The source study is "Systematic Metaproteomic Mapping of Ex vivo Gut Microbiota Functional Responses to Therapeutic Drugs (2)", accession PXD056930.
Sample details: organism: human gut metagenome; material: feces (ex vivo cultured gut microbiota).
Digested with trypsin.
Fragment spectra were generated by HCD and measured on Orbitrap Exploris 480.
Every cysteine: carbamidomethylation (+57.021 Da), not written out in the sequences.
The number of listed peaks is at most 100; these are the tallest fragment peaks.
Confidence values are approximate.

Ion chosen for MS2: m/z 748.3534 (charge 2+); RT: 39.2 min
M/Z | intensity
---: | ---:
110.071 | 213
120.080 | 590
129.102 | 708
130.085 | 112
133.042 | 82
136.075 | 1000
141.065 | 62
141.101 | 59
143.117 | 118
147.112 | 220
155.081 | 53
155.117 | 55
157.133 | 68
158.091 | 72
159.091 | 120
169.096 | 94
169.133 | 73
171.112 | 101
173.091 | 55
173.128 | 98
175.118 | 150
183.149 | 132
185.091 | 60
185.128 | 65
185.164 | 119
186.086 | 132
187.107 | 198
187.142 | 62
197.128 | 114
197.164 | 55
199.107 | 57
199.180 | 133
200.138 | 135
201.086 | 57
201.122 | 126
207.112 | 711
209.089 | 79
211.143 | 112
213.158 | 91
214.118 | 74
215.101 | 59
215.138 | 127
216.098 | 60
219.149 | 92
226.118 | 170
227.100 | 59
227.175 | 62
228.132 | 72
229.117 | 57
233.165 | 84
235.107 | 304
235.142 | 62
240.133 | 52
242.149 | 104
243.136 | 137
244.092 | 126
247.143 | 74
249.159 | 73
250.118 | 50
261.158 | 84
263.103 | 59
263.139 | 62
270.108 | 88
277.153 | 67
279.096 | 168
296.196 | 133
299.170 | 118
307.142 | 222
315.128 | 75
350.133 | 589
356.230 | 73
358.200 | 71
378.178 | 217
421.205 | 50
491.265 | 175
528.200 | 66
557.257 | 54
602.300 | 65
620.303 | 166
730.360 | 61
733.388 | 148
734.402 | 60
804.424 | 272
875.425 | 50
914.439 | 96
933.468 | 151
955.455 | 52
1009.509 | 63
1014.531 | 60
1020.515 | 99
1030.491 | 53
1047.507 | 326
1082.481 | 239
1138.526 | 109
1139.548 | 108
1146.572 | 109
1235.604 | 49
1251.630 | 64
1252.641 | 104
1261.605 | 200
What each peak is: y1 at 147.112; y2 at 307.142; y3 at 378.178; y4 at 491.265; y5 at 620.303; y6 at 733.388; y7 at 804.424; y8 at 933.468; y9 at 1047.507; y10 at 1146.572; y11 at 1261.605; b2 at 235.107; b3 at 350.133; y1-H2O at 129.102; y1-NH3 at 130.085; y9-NH3 at 1030.491; a2 at 207.112; int(NEA) at 315.128; immonium C(cam) at 133.042; immonium Y at 136.075
Matches:
#1 AYDVNEALELACK [90%]
Elemental formula: C64H102N16O23S
Theoretical neutral mass: 1494.7024 Da
Share of listed intensity explained: 43%
Cleavages seen: 11 of 12